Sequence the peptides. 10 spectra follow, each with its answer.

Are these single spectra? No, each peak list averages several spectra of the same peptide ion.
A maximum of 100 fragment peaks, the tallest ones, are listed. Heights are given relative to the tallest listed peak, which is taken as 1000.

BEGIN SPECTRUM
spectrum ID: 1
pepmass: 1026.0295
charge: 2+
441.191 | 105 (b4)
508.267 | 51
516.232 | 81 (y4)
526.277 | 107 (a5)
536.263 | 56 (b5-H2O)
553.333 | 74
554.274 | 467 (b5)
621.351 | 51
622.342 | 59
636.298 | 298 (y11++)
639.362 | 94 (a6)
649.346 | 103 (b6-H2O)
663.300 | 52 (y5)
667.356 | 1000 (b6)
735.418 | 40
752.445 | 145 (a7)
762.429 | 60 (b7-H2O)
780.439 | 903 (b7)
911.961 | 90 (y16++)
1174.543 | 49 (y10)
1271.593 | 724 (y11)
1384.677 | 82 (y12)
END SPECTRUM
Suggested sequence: DLPDIIIPPSPVMFPEDR (fairly high)
Formula: C94H147N21O28S

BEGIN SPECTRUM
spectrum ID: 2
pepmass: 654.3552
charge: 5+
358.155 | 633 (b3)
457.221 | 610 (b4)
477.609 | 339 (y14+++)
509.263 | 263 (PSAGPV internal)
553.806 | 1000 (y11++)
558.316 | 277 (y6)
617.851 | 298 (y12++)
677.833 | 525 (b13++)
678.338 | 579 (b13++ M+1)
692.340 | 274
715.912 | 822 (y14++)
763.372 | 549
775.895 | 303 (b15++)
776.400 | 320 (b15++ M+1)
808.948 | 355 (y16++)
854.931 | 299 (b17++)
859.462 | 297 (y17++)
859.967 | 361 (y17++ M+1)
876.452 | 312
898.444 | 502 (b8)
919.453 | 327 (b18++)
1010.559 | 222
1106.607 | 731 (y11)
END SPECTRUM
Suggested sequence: DELVKPSEKPSSGPVTGEPVKPPEKPSAGPVK (fairly high)
Formula: C145H239N37O48

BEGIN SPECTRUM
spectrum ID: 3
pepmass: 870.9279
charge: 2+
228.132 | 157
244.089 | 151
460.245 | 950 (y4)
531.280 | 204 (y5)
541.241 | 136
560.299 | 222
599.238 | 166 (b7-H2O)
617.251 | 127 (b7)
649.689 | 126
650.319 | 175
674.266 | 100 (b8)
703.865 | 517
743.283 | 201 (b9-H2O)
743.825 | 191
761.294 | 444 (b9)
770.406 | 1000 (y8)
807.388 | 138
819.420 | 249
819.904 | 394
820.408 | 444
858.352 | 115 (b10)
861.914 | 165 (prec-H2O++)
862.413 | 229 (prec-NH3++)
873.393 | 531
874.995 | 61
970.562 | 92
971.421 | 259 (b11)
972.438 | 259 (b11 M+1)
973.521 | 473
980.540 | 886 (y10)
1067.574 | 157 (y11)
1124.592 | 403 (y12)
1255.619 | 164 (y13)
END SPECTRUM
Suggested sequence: AGWGGGMGSPLPAAAPSTR (fairly high)
Formula: C75H117N23O23S

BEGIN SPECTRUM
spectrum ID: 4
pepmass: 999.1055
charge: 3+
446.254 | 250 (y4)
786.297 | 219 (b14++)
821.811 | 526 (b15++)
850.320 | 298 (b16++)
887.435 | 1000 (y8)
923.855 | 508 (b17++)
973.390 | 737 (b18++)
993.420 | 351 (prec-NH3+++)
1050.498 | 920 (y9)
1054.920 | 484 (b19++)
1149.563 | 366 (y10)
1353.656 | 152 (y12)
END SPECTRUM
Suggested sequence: DHASQHVSDSMMMNAGFVYPENTPTTK (fairly high)
Formula: C126H191N35O44S3

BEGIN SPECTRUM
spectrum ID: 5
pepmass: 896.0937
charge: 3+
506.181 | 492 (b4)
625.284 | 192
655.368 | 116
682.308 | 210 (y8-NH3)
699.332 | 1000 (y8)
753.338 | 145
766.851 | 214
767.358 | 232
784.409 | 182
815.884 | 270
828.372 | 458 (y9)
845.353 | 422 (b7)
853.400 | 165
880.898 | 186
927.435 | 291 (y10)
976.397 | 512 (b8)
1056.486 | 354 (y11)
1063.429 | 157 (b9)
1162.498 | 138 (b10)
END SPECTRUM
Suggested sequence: DFQDPELMSVLQQVEVEPAAANAQG (fairly high)
Formula: C115H180N30O42S

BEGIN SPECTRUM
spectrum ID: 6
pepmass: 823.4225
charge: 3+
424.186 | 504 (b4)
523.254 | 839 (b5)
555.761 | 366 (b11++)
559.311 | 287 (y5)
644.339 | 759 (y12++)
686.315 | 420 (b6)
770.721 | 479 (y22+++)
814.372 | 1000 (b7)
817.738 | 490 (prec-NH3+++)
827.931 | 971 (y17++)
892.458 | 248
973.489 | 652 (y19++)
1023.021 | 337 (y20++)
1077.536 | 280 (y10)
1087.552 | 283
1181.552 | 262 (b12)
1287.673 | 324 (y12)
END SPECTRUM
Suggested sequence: ASHQVYQPGAAAPISSTDKPISSR (fairly high)
Formula: C106H170N32O36

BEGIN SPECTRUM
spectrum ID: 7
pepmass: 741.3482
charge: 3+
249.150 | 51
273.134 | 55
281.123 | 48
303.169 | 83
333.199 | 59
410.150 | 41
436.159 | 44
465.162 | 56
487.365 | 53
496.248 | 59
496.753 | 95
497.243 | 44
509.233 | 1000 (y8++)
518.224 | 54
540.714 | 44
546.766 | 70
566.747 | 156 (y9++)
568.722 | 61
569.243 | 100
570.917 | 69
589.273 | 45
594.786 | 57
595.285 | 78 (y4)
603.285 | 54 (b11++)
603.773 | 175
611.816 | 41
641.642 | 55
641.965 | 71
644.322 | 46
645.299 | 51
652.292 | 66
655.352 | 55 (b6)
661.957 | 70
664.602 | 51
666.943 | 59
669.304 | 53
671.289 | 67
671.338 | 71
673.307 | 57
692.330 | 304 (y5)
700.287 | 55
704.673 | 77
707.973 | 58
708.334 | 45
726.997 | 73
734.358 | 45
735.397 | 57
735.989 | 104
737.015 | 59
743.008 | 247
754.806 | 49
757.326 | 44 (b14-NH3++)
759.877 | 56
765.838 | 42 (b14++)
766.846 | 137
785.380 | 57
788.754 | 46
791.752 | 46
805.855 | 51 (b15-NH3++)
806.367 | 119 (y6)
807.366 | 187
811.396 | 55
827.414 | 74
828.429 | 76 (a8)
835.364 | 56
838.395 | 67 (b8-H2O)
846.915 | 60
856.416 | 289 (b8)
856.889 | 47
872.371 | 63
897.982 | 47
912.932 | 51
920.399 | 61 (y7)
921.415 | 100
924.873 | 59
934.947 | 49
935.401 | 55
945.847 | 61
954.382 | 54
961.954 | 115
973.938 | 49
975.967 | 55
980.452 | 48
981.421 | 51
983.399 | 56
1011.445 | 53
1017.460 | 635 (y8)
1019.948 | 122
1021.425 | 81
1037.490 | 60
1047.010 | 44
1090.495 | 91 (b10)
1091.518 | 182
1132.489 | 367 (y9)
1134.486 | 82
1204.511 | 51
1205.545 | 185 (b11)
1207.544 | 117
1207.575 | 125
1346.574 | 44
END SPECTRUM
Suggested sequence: AIYVHASNYADPNNPDFWK (high)
Formula: C103H140N26O30

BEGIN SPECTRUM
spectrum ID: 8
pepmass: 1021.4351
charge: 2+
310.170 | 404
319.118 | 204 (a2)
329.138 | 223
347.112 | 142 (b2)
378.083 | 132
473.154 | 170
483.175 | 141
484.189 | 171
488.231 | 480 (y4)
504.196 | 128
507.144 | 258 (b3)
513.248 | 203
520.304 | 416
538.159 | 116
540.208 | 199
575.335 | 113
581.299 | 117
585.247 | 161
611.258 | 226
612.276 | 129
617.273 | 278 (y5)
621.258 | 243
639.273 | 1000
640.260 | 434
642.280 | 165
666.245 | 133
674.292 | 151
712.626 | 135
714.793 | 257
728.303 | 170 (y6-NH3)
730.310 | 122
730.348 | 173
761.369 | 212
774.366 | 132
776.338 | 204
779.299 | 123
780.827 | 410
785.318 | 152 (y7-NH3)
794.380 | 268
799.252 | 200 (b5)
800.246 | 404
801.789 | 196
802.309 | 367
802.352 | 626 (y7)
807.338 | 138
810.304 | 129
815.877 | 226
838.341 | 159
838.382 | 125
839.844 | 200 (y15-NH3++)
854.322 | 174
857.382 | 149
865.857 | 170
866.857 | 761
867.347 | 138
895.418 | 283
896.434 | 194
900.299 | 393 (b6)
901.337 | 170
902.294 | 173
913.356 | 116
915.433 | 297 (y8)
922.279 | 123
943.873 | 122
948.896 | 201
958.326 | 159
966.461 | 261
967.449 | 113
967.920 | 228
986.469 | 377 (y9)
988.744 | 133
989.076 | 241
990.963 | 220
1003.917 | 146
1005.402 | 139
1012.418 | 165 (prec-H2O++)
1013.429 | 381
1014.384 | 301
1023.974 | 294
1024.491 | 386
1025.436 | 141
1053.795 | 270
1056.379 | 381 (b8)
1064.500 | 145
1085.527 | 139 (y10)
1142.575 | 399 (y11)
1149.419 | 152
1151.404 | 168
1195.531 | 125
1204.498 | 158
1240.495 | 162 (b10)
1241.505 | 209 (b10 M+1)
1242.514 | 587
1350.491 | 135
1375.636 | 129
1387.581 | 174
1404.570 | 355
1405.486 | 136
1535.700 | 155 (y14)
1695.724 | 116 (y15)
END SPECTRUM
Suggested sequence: C[Carbamidomethyl]WC[Carbamidomethyl]YETGVALGQEPEDK (high)
Formula: C87H128N22O31S2

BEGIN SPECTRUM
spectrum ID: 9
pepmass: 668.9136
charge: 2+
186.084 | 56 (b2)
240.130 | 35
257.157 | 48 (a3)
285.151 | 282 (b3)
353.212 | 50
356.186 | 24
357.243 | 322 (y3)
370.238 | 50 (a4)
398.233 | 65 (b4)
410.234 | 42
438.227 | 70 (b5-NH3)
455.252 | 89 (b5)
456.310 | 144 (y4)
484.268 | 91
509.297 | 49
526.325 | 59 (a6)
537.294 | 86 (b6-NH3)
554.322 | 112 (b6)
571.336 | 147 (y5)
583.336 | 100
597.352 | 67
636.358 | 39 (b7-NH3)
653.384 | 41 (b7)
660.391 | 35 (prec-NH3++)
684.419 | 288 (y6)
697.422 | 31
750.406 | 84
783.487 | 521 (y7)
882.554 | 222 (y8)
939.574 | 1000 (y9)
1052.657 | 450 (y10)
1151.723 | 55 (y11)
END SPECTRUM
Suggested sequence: ANVLGVVIDVPIK (high)
Formula: C62H109N15O17

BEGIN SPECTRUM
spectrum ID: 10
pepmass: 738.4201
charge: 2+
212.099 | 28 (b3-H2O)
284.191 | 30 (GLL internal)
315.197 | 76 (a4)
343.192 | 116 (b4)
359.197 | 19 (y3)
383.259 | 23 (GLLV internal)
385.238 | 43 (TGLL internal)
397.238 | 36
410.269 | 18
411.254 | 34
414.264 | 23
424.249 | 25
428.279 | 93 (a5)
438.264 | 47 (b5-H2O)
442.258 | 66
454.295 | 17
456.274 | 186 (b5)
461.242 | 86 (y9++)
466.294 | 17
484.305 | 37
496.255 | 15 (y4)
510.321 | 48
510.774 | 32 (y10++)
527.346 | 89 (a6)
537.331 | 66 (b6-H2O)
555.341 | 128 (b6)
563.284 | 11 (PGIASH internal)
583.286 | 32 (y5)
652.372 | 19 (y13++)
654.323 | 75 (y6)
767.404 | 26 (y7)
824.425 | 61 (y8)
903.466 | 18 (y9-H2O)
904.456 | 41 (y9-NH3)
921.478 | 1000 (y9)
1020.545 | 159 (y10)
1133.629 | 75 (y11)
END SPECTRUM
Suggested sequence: ATGLLVPGIASHSPR (high)
Formula: C65H110N20O19

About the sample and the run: Organism(s): Zea mays. MS/MS fragmentation: CID.